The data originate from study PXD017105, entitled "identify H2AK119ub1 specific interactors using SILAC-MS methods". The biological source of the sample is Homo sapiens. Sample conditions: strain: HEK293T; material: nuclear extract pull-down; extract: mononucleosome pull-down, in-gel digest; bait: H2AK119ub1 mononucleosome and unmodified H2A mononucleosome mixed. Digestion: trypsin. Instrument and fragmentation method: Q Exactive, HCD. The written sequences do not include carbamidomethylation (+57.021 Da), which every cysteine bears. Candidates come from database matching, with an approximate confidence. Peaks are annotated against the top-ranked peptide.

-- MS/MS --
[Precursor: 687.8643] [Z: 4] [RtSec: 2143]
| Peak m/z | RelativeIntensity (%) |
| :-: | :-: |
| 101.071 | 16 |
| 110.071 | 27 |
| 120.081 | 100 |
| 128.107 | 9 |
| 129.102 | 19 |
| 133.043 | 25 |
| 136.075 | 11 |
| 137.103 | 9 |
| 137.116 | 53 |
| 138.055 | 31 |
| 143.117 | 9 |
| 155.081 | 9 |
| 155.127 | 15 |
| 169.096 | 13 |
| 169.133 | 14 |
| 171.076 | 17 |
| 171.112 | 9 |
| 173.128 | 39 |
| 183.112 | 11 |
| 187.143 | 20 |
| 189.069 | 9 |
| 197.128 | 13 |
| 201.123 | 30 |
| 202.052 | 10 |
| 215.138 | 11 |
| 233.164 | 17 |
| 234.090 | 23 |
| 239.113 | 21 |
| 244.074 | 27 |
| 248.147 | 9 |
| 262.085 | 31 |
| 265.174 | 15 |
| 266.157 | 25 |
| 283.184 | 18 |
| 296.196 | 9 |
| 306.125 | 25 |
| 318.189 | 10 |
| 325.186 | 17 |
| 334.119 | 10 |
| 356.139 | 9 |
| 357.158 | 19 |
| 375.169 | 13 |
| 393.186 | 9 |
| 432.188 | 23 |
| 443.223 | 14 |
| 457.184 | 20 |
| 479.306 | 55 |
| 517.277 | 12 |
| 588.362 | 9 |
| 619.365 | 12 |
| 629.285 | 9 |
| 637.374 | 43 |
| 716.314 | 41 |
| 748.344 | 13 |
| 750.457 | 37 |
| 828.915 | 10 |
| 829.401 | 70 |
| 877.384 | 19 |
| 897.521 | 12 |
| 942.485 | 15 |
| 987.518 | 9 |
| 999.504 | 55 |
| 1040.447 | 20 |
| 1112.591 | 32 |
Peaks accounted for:
155.127 → y(1)+ +K(+8)
283.184 → y(2)+ +Q
479.306 → y(4)+ +PV
637.374 → y(6)+ +GT
750.457 → y(7)+ +L
897.521 → y(8)+ +F
356.139 → b(3)+ +AM(ox)H
457.184 → b(4)+ +T
137.116 → y(1)-H2O+
265.174 → y(2)-H2O+
266.157 → y(2)-NH3+
619.365 → y(6)-H2O+
155.081 → b(2)-CH4SO+
393.186 → b(4)-CH4SO+
325.186 → PVQ internal
101.071 → immonium Q
110.071 → immonium H
120.081 → immonium F
Best match: AM(ox)HTPK(+8)PAVGEEK(+8)DINTFLGTPVQK(+8) (prob. 90%)
Calculated monoisotopic mass: 2747.4378 Da; Precursor mass error: -3.5 ppm; Share of listed intensity explained: 36%; Bonds covered: 8 of 24; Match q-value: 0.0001; Observed mass: 2747.428 Da; Order not fixed by the main ion series: A1-H3, P5-T17, G20-T21, P22-V23